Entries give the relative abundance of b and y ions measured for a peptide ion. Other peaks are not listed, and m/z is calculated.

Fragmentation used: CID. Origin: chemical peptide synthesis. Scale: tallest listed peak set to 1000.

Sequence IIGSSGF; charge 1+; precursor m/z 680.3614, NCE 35
{223.108, 50} "y2"; {227.175, 60} "b2"; {284.197, 50} "b3"; {310.140, 90} "y3"; {371.229, 140} "b4"; {397.172, 90} "y4"; {454.193, 460} "y5"; {458.261, 160} "b5";
{515.282, 1000} "b6"; {567.277, 130} "y6"

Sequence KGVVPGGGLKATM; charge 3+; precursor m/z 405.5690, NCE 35
{150.058, 190} "y1"; {241.160, 40} "b5 2+"; {251.106, 30} "y2"; {269.671, 50} "b6 2+"; {282.165, 50} "y5 2+"; {285.192, 20} "b3"; {298.182, 120} "b7 2+"; {310.675, 60} "y6 2+";
{322.143, 30} "y3"; {326.692, 110} "b8 2+"; {339.186, 180} "y7 2+"; {367.697, 20} "y8 2+"; {383.235, 80} "b9 2+"; {384.261, 630} "b4"; {416.223, 180} "y9 2+"; {447.282, 20} "b10 2+";
{450.238, 290} "y4"; {465.758, 30} "y10 2+"; {481.313, 20} "b5"; {482.801, 130} "b11 2+"; {515.292, 200} "y11 2+"; {533.324, 1000} "b12 2+"; {538.335, 160} "b6"; {543.802, 30} "y12 2+";
{563.322, 70} "y5"; {595.356, 70} "b7"; {620.344, 60} "y6"; {652.378, 140} "b8"; {677.365, 30} "y7"; {734.387, 50} "y8"; {765.462, 20} "b9"

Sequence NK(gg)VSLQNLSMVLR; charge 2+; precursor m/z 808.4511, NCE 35
{288.203, 30} "y2"; {357.188, 120} "b2"; {387.271, 40} "y3"; {456.257, 120} "b3"; {480.768, 10} "y8 2+"; {518.312, 60} "y4"; {543.289, 20} "b4"; {605.344, 120} "y5";
{615.319, 10} "b10 2+"; {630.361, 10} "y11 2+"; {656.373, 70} "b5"; {664.853, 10} "b11 2+"; {718.428, 60} "y6"; {721.395, 20} "b12 2+"; {751.430, 1000} "y12 2+"; {784.431, 60} "b6";
{832.471, 90} "y7"; {898.474, 30} "b7"; {960.530, 120} "y8"; {1011.558, 50} "b8"; {1073.614, 70} "y9"; {1098.590, 30} "b9"; {1160.646, 300} "y10"; {1229.631, 20} "b10";
{1259.714, 230} "y11"; {1328.699, 30} "b11"; {1441.783, 30} "b12"

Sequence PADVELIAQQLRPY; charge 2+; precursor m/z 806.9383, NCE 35
{279.134, 270} "y2"; {284.124, 20} "b3"; {383.193, 20} "b4"; {435.235, 150} "y3"; {512.235, 30} "b5"; {548.319, 90} "y4"; {625.319, 100} "b6"; {665.380, 10} "y11 2+";
{667.875, 1000} "b12 2+"; {676.378, 160} "y5"; {716.401, 30} "b13 2+"; {738.403, 120} "b7"; {758.412, 10} "y13 2+"; {809.440, 10} "b8"; {875.473, 170} "y7"; {937.499, 60} "b9";
{988.557, 80} "y8"; {1065.557, 70} "b10"; {1101.641, 40} "y9"; {1178.642, 180} "b11"; {1230.684, 30} "y10"; {1334.743, 740} "b12"

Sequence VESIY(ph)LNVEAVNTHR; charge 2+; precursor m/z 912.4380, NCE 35
{312.178, 81} "y2"; {316.150, 35} "b3"; {413.226, 116} "y3"; {413.712, 70} "y7 2+"; {429.234, 23} "b4"; {520.268, 35} "y9 2+"; {527.268, 593} "y4"; {626.337, 384} "y5";
{672.264, 233} "b5"; {697.374, 639} "y6"; {698.324, 291} "y11 2+"; {754.867, 326} "y12 2+"; {785.348, 116} "b6"; {798.383, 1000} "y13 2+"; {825.382, 198} "b14 2+"; {826.417, 953} "y7";
{862.904, 639} "y14 2+"; {899.391, 116} "b7"; {925.485, 291} "y8"; {998.459, 256} "b8"; {1039.528, 639} "y9"; {1127.502, 140} "b9"; {1152.612, 535} "y10"; {1198.539, 140} "b10";
{1297.608, 128} "b11"; {1395.642, 221} "y11"; {1411.651, 58} "b12"; {1508.726, 23} "y12"; {1512.698, 23} "b13"; {1649.757, 116} "b14"

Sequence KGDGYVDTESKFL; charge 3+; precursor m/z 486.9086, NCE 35
{261.121, 30} "b5 2+"; {279.170, 50} "y2"; {310.656, 20} "b6 2+"; {312.174, 10} "y5 2+"; {358.172, 20} "b4"; {362.697, 90} "y6 2+"; {368.169, 40} "b7 2+"; {407.265, 120} "y3";
{418.693, 110} "b8 2+"; {420.211, 90} "y7 2+"; {469.745, 150} "y8 2+"; {494.297, 190} "y4"; {521.235, 160} "b5"; {526.730, 20} "b10 2+"; {551.277, 10} "y9 2+"; {590.778, 190} "b11 2+";
{620.304, 170} "b6"; {623.340, 80} "y5"; {637.301, 30} "y11 2+"; {664.312, 1000} "b12 2+"; {665.812, 280} "y12 2+"; {724.388, 30} "y6"; {735.331, 60} "b7"; {836.378, 10} "b8";
{839.415, 30} "y7"